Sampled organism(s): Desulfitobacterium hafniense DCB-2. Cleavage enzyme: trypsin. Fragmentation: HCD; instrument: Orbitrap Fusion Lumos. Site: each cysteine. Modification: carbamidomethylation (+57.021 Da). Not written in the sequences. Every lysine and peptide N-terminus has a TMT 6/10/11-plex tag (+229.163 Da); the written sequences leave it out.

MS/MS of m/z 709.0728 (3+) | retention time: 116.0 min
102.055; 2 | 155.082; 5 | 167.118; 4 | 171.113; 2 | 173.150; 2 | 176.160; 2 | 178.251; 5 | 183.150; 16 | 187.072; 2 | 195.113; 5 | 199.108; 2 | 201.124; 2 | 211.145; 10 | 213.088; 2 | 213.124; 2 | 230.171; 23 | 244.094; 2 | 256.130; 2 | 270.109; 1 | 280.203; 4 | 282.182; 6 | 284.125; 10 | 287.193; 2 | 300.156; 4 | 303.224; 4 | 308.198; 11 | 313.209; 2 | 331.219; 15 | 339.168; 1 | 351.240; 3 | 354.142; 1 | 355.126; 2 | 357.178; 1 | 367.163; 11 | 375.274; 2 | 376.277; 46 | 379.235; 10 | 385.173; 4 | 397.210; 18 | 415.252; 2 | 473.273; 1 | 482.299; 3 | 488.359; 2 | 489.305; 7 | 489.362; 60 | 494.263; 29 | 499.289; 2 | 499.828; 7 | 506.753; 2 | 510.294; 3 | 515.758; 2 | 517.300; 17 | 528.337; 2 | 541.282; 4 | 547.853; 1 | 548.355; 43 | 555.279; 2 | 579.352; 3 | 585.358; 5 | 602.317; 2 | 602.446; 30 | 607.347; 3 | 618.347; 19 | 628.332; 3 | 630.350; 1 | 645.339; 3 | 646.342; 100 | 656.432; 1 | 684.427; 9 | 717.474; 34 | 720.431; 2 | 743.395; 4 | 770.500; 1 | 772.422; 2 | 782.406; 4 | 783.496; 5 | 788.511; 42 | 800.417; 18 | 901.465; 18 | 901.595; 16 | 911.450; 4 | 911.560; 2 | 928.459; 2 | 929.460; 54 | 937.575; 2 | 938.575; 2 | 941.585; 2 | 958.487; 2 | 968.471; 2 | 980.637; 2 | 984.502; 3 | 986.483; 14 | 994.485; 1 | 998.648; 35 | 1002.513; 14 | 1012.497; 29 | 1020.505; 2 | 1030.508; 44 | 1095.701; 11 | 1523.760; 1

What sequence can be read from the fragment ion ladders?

The precursor, m/z 709.0728 with charge state 3+, has neutral mass 2124.197 Da.

Reading from the C-terminal end, the y series starts at water plus a proton (19.018):
y1 376.277: +357.259 = K(+229.16)
y2 489.362: +113.085 = L/I
y3 602.446: +113.084 = L/I
y4 717.474: +115.028 = D
y5 788.511: +71.037 = A
y6 901.595: +113.084 = L/I
y7 998.648: +97.053 = P
y8 1095.701: +97.053 = P
From the final y ion to the full peptide (MH+): 1029.50 = a gap, not read here

b ladder from the N-terminus, baseline proton = 1.007:
b1 331.219: +330.212 = T with the terminal +229.16
b2 517.300: +186.081 = W
b3 646.342: +129.042 = E
b4 743.395: +97.053 = P
b5 800.417: +57.022 = G
b6 929.460: +129.043 = E
b7 1030.508: +101.048 = T
b(n) 1523.760: +493.252 = a gap, not read here
Going from the last b ion to the whole peptide (MH+ minus water): 583.43 = a gap, not read here

The matching peptide is TWEPGETPPLADILK; 2124.187 Da is its calculated mass. The steps do not tell L from I, so the letters chosen there are not shown by the ladders.

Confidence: near certain
Fragment ions: 376.277 y1 | 489.362 y2 | 602.446 y3 | 717.474 y4 | 788.511 y5 | 901.595 y6 | 998.648 y7 | 499.828 y7^2 | 1095.701 y8 | 548.355 y8^2 | 331.219 b1 | 517.300 b2 | 646.342 b3 | 743.395 b4 | 800.417 b5 | 929.460 b6 | 1030.508 b7 | 1523.760 b12 | 770.500 y5-18 | 980.637 y7-18 | 499.289 b2-18 | 628.332 b3-18 | 782.406 b5-18 | 911.450 b6-18 | 1012.497 b7-18 | 303.224 a1 | 489.305 a2 | 618.347 a3 | 772.422 a5 | 901.465 a6 | 1002.513 a7 | 155.082 int(PG) | 167.118 int(PP-28) | 171.113 int(TP-28) | 183.150 int(PL-28) | 187.072 int(GE) | 195.113 int(PP) | 199.108 int(TP) | 211.145 int(PL) | 282.182 int(PLA) | 284.125 int(EPG) | 300.156 int(LAD) | 308.198 int(PPL) | 379.235 int(PPLA) | 385.173 int(PGET) | 397.210 int(PLAD) | 494.263 int(PPLAD) | 510.294 int(PLADI) | 607.347 int(PPLADI) | 102.055 imm(E) | 230.171 tag ion